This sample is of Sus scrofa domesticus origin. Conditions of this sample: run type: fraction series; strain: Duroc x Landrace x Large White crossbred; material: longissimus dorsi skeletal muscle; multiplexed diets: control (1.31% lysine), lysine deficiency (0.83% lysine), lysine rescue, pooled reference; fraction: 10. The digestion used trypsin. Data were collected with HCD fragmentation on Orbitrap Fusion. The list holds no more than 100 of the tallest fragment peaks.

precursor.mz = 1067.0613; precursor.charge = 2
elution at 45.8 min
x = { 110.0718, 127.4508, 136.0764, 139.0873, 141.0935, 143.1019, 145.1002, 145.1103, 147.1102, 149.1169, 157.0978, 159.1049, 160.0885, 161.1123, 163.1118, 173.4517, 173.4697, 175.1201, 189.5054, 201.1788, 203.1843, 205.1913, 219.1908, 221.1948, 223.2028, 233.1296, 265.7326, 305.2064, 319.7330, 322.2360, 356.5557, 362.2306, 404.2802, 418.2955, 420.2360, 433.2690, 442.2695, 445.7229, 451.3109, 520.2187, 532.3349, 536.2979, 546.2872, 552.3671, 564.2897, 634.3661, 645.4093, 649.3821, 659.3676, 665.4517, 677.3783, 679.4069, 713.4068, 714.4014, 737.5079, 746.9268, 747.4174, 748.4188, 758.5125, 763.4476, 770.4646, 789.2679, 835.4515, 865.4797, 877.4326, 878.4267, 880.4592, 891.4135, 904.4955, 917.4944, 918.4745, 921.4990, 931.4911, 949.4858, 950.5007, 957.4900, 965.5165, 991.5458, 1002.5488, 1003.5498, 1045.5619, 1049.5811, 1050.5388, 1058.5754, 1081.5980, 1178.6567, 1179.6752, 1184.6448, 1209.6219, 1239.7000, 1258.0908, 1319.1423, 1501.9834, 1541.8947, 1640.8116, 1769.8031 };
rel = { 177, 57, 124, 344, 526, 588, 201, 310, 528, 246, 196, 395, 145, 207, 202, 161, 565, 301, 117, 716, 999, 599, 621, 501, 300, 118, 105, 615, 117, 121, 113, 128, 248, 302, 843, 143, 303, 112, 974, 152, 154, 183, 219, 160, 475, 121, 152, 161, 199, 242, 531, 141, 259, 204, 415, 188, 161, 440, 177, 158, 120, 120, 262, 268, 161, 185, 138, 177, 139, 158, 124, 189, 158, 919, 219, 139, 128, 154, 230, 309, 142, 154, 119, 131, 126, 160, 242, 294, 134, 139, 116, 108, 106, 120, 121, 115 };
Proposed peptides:
* (+304.21)-DGSLASNPYSGDLTK(+304.21), 0.99
Modified residues: an iTRAQ 8-plex tag on the N-terminus and an iTRAQ 8-plex tag on K15; Chemical formula: C78[13C]14H149N23[15N]2O32; Theoretical neutral mass: 2132.1211 Da; Mass error: -6.1 ppm; Explained intensity: 27%; Backbone bonds with an ion: 10 of 14; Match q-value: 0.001; Protein: Ubiquitin associated protein 2-like (UBAP2L, A0A0B8RVE3); Residues the ladder does not order: G2-S3, P8-Y9, S10-D12
Peak identities:
451.3109 → y1
552.3671 → y2
665.4517 → y3
1184.6448 → y8
420.2360 → b1
564.2897 → b3
677.3783 → b4
748.4188 → b5
835.4515 → b6
949.4858 → b7
1209.6219 → b9
763.4476 → y4-NH3
546.2872 → b3-H2O
659.3676 → b4-H2O
931.4911 → b7-H2O
536.2979 → a3
649.3821 → a4
921.4990 → a7
1058.5754 → p-NH3++
136.0764 → imm Y